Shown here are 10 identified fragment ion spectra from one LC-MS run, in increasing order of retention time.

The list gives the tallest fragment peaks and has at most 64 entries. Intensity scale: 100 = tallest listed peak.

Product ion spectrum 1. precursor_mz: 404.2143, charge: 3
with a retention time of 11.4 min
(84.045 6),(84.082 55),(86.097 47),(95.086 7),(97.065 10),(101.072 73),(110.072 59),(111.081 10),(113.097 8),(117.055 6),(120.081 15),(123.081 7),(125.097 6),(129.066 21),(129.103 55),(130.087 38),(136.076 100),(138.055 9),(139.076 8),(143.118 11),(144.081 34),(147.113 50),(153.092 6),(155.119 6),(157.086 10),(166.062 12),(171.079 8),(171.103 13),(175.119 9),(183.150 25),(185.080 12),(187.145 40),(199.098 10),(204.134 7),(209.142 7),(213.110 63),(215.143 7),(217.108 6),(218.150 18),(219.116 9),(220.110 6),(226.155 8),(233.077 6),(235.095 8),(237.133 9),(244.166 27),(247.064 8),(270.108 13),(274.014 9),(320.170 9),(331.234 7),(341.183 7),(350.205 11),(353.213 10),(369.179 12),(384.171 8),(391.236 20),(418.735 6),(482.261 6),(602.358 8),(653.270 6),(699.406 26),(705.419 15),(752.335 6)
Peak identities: 101.072: a(2) | 110.072: imm. H | 129.103: y(1)-H2O | 84.082: imm. K-NH3 | 147.113: y(1) | 86.097: imm. L/I | 130.087: y(1)-NH3 | 699.406: y(7) | 129.066: b(2) | 218.150: y(2) | 270.108: internal PGD | 369.179: internal PGDV | 350.205: y(7)++ | 384.171: internal M[+15.9949]VH | 602.358: y(6) | 331.234: y(3) | 482.261: internal PGDVL | 418.735: y(8)++
Interpretation: GAM[+15.9949]VHPGDVLAK - 0.99
Calculated monoisotopic mass: 1209.6176 Da | Error: +2.9 ppm | Intensity explained: 44% | Backbone bonds with an ion: 7 of 11 | Protein match: DNA-directed RNA polymerase subunit beta' (rpoC, A0A0K2G9J9)

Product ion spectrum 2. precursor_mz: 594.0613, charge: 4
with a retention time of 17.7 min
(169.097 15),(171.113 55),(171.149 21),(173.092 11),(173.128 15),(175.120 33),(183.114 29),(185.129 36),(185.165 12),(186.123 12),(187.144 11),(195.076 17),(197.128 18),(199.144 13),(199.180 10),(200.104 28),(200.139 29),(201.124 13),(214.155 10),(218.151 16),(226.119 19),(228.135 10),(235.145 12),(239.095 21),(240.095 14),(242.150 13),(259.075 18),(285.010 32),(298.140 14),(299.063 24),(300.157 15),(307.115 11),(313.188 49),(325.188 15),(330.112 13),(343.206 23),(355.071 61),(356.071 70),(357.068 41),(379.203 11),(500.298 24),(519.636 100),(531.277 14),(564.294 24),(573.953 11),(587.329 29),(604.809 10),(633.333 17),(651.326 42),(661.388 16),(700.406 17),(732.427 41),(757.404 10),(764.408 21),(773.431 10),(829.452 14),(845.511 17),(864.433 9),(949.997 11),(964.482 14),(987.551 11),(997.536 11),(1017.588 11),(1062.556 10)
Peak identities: 313.188: b(3) | 651.326: y(6) | 185.129: b(2) | 587.329: y(6)-CH4SO | 500.298: y(5)-CH4SO | 564.294: y(5) | 764.408: y(7) | 829.452: y(8)-CH4SO | 964.482: y(9) | 531.277: y(10)++ | 604.809: y(11)++
Interpretation: LAQVGLGGM[+15.9949]GHKFPAELSGGM[+15.9949]RK - 0.90
Calculated monoisotopic mass: 2372.2093 Da | Error: +2.9 ppm | Intensity explained: 20% | Backbone bonds with an ion: 8 of 22 | Protein match: Toluene transporter subunit: ATP-binding component of ABC superfamily (yrbF, A0A0K2G874)

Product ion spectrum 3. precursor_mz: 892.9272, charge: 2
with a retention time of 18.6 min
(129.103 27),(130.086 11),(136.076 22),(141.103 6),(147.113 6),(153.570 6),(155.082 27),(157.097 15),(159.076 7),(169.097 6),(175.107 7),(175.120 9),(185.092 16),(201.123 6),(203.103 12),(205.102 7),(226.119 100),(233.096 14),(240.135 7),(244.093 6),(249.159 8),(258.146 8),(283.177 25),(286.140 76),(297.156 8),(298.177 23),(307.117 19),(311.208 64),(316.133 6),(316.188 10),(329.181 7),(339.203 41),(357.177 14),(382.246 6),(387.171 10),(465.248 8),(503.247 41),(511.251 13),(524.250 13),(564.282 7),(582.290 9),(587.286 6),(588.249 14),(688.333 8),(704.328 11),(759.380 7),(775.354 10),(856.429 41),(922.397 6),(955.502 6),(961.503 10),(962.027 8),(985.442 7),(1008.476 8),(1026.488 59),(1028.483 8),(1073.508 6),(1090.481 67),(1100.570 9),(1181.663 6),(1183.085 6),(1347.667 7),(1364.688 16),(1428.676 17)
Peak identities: 226.119: internal APG | 286.140: b(3) | 1090.481: y(12) | 1026.488: y(12)-CH4SO | 339.203: internal LAPG | 503.247: y(5) | 283.177: internal PGK | 1428.676: y(16) | 1364.688: y(16)-CH4SO | 357.177: b(4) | 511.251: b(6) | 704.328: y(8) | 775.354: y(9) | 387.171: internal PAM[+15.9949]A | 582.290: b(7) | 258.146: a(3) | 297.156: internal APGA | 564.282: b(7)-H2O | 329.181: a(4) | 316.133: internal PAM[+15.9949] | 922.397: y(10)
Interpretation: GDLAPGAIPAM[+15.9949]AGGSPGKDS - 0.90
Calculated monoisotopic mass: 1783.8411 Da | Error: -0.7 ppm | Intensity explained: 51% | Backbone bonds with an ion: 9 of 19 | Protein match: Uncharacterized protein (NITMOv2_0737, A0A0K2G889)

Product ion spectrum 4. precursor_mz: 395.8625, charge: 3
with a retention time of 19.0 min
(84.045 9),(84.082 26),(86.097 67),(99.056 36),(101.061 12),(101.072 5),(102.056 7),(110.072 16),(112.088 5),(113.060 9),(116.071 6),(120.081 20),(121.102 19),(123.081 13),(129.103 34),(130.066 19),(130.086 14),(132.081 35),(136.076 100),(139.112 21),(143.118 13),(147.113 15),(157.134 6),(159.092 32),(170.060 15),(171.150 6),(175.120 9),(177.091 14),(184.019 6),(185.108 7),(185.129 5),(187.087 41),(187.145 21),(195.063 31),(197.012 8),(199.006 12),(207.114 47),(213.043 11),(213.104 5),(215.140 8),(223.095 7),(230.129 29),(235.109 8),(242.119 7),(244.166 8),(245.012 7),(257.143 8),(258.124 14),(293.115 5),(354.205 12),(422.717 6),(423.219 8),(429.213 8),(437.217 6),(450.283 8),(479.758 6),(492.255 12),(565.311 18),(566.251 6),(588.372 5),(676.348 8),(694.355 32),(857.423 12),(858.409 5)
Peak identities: 136.076: imm. Y | 129.103: y(1)-H2O | 694.355: y(5) | 159.092: imm. W | 230.129: a(2) | 84.082: imm. K-NH3 | 120.081: imm. F | 565.311: y(4) | 147.113: y(1) | 258.124: b(2) | 130.086: y(1)-NH3 | 857.423: y(6) | 84.045: imm. E-H2O | 676.348: y(5)-H2O | 450.283: y(3) | 429.213: y(6)++ | 102.056: imm. E | 112.088: imm. R-NH3
Interpretation: AWAYEDRFK - 0.99
Calculated monoisotopic mass: 1184.5615 Da | Error: +3.5 ppm | Intensity explained: 38% | Backbone bonds with an ion: 6 of 8 | Protein match: Uncharacterized protein (NITMOv2_3422, A0A0K2GG25)

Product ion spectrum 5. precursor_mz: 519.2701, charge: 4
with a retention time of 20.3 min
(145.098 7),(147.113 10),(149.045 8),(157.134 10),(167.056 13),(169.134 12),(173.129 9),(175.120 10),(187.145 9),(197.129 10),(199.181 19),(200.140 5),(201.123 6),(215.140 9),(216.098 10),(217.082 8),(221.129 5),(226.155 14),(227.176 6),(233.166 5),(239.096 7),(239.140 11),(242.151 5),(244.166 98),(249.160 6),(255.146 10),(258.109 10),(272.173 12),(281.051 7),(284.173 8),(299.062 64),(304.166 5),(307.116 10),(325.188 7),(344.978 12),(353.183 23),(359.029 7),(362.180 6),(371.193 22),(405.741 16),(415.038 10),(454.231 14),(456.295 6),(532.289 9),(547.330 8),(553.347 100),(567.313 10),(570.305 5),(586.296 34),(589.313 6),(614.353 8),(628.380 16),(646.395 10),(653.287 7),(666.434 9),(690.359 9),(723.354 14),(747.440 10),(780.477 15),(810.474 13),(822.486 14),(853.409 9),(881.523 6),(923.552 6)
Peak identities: 147.113: y(1) | 532.289: y(4) | 690.359: y(6) | 284.173: y(2) | 145.098: a(2) | 589.313: y(5)
Interpretation: ATTNLSPRDELSVTGTFHK - 0.90
Calculated monoisotopic mass: 2073.0491 Da | Error: +1.1 ppm | Intensity explained: 6% | Backbone bonds with an ion: 5 of 18 | Protein match: Putative TonB-dependent receptor (NITMOv2_0566, A0A0K2G8T2)

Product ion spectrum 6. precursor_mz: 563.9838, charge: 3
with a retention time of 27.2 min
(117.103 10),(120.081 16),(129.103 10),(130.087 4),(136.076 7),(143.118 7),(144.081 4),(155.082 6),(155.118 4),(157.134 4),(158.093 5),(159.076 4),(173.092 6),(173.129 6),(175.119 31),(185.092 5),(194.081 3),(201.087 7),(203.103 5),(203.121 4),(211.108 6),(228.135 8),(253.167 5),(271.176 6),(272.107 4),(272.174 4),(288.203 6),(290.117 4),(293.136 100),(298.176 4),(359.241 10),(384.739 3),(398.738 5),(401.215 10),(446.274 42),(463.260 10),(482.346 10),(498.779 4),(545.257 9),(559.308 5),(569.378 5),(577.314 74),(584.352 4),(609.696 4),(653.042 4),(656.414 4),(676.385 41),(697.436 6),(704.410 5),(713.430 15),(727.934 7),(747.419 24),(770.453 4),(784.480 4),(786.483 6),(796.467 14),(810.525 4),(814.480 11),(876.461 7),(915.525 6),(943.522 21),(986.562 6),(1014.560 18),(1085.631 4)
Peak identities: 577.314: y(5) | 446.274: y(4) | 676.385: y(6) | 175.119: y(1) | 747.419: y(7) | 943.522: b(9) | 1014.560: b(10) | 713.430: b(7) | 796.467: b(8)-H2O | 814.480: b(8) | 482.346: b(4) | 359.241: y(3) | 463.260: b(9)-H2O++ | 876.461: y(8) | 201.087: internal EA | 271.176: y(2)-NH3 | 915.525: a(9) | 173.092: internal EA-CO | 786.483: a(8) | 986.562: a(10) | 288.203: y(2) | 569.378: b(5) | 158.093: y(1)-NH3 | 559.308: y(5)-H2O | 253.167: b(2)-NH3 | 398.738: b(8)-H2O++ | 159.076: internal GT | 656.414: b(6) | 290.117: internal MSA | 498.779: b(10)-H2O++ | 272.107: internal MSA-H2O
Interpretation: IRLVSSGTEAVMSAIR - 0.99
Calculated monoisotopic mass: 1688.9243 Da | Error: +3.1 ppm | Intensity explained: 59% | Backbone bonds with an ion: 12 of 15 | Protein match: Glutamate-1-semialdehyde 2,1-aminomutase (hemL, A0A0K2GJ57)

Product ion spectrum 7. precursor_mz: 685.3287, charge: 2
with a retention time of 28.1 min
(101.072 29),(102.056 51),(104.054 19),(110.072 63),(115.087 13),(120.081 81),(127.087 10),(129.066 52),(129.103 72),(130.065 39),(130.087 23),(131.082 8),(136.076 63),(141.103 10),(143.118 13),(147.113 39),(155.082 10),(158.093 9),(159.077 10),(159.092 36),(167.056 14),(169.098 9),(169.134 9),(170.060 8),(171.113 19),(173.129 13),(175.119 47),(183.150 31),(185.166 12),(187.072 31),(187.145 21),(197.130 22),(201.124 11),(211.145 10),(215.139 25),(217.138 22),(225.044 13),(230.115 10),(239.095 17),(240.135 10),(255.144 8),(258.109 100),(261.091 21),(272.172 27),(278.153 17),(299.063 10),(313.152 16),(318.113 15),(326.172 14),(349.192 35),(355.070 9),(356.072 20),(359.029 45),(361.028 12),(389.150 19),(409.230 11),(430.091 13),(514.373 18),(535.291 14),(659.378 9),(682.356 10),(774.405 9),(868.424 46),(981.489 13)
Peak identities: 258.109: b(3) | 120.081: imm. F | 129.103: y(1)-H2O | 129.066: b(2) | 102.056: imm. E | 868.424: y(8) | 147.113: y(1) | 349.192: y(3) | 101.072: a(2) | 130.087: y(1)-NH3 | 104.054: imm. M | 389.150: b(4) | 278.153: y(2) | 318.113: internal GEM | 535.291: y(5) | 230.115: a(3) | 682.356: y(6)
Interpretation: AGEMIGEFSVAMK - 0.99
Calculated monoisotopic mass: 1368.6418 Da | Error: +0.8 ppm | Intensity explained: 42% | Backbone bonds with an ion: 9 of 12 | Protein match: Putative Mercuric reductase (NITMOv2_1011, A0A0K2G917)

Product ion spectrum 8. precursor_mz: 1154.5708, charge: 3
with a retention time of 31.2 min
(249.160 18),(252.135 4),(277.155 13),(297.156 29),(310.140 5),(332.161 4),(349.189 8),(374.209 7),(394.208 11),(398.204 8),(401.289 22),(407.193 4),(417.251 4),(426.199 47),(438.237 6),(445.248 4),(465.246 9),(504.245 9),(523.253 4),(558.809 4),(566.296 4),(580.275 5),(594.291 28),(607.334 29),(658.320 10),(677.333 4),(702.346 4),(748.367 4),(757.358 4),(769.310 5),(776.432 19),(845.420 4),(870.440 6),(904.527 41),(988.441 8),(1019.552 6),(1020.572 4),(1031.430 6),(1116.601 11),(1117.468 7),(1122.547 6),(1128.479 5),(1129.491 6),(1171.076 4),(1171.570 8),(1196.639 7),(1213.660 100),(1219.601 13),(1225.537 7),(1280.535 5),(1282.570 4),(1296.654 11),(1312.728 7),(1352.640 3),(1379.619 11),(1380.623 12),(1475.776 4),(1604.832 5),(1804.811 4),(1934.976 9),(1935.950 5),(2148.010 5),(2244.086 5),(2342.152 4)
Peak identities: 1213.660: y(10) | 426.199: internal PQAE | 904.527: y(7) | 607.334: y(10)++ | 297.156: internal APQ | 594.291: internal PAPQAE | 401.289: y(3) | 776.432: y(6) | 249.160: a(2) | 277.155: b(2) | 1219.601: y(21)++ | 394.208: internal PAPQ | 1116.601: y(9) | 465.246: internal PAPQA | 504.245: internal DKPY | 349.189: internal PGPP | 1171.570: y(20)++ M+1 | 1312.728: y(11) | 1196.639: y(10)-NH3 | 374.209: b(3) | 870.440: b(8) | 438.237: internal PPDK | 1122.547: y(19)++ | 1019.552: y(8) | 310.140: internal PPD | 1604.832: y(13) | 2244.086: y(19) | 580.275: internal PQAEPG | 252.135: internal PGP | 1171.076: y(20)++ | 445.248: b(4) | 558.809: y(9)++ | 523.253: internal PQAEP | 407.193: internal PPPD | 417.251: a(4) | 1352.640: y(24)-NH3++
Interpretation: YLPAPQAEPGPPPPDSQDEYVPPDKPYDLLR - 0.99
Calculated monoisotopic mass: 3460.6827 Da | Error: +2.3 ppm | Intensity explained: 75% | Backbone bonds with an ion: 15 of 30 | Protein match: Putative Transposon Tn7 transposition protein TnsB (NITMOv2_0119, A0A0K2GJK8)

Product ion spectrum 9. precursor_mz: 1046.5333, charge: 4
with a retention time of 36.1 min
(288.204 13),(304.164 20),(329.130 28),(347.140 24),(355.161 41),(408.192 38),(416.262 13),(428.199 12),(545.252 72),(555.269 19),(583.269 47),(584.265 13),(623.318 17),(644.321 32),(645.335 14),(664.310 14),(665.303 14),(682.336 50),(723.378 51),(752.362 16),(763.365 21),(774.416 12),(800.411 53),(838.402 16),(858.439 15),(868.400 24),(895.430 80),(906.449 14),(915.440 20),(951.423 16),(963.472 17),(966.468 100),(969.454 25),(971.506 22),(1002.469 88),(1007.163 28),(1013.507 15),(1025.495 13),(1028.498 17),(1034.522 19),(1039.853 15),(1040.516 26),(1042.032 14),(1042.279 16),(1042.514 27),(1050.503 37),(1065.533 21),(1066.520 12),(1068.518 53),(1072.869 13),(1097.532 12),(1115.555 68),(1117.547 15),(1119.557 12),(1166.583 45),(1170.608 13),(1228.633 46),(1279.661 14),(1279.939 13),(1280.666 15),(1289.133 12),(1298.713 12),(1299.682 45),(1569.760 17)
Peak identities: 1002.469: y(9) | 545.252: y(4) | 1115.555: y(10) | 1068.518: b(10) | 800.411: y(7) | 682.336: b(6) | 583.269: b(5) | 1228.633: y(11) | 1299.682: y(12) | 355.161: internal PEQ | 408.192: y(3) | 1050.503: b(10)-H2O | 644.321: y(5) | 329.130: b(3)-H2O | 969.454: b(9) | 347.140: b(3) | 868.400: b(8) | 915.440: y(8) | 555.269: a(5) | 963.472: b(17)++ | 1042.279: precursor-NH3++++ | 1279.661: y(34)+++ | 665.303: b(6)-NH3 | 1042.032: precursor-H2O++++ | 428.199: b(4)-H2O | 1097.532: y(10)-H2O
Interpretation: MNTVHVGETVPEQFKLDLKAEQEM[+15.9949]LALLSDGVVHC[+57.0215]TK - 0.90
Calculated monoisotopic mass: 4182.0799 Da | Error: +5.8 ppm | Intensity explained: 52% | Backbone bonds with an ion: 16 of 36 | Protein match: Bacterioferritin (bfrB, A0A0K2G8K8)

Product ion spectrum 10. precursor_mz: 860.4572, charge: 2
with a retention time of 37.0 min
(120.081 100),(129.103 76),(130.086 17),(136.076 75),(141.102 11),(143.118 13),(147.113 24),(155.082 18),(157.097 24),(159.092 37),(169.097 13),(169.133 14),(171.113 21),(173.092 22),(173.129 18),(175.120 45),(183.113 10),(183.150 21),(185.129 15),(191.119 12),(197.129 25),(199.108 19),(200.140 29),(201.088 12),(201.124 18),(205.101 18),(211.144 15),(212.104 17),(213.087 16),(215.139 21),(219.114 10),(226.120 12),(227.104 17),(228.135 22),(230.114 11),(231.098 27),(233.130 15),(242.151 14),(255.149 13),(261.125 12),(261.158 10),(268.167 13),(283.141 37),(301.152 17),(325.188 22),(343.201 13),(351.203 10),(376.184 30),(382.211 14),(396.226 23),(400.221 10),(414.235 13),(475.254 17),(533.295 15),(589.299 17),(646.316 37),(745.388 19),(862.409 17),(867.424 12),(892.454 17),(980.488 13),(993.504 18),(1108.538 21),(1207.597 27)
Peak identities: 120.081: imm. F | 129.103: y(1)-H2O | 646.316: y(7) | 376.184: y(4) | 1207.597: y(12) | 147.113: y(1) | 396.226: b(5)-H2O | 325.188: b(4)-H2O | 1108.538: y(11) | 745.388: y(8) | 993.504: y(10) | 130.086: y(1)-NH3 | 475.254: y(5) | 301.152: y(3)-H2O | 892.454: y(9) | 589.299: y(6) | 242.151: b(3) | 414.235: b(5) | 343.201: b(4)
Interpretation: GAITAVVDTFVGNVGGDK - 0.90
Calculated monoisotopic mass: 1718.8839 Da | Error: +9.3 ppm | Intensity explained: 38% | Backbone bonds with an ion: 13 of 17 | Protein match: Group 1 truncated hemoglobin (NITMOv2_1993, A0A0K2GBU2)

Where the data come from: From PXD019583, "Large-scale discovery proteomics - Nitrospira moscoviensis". The sample derives from Nitrospira moscoviensis. Sample conditions: strain: M-1; genome: NZ_CP011801.1; material: cells; medium: NOB mineral salts medium with nitrite; setting: membrane bioreactor, steady state; extract: membrane protein fraction (DDM solubilised). Digestion was done with trypsin. The instrument was Q Exactive.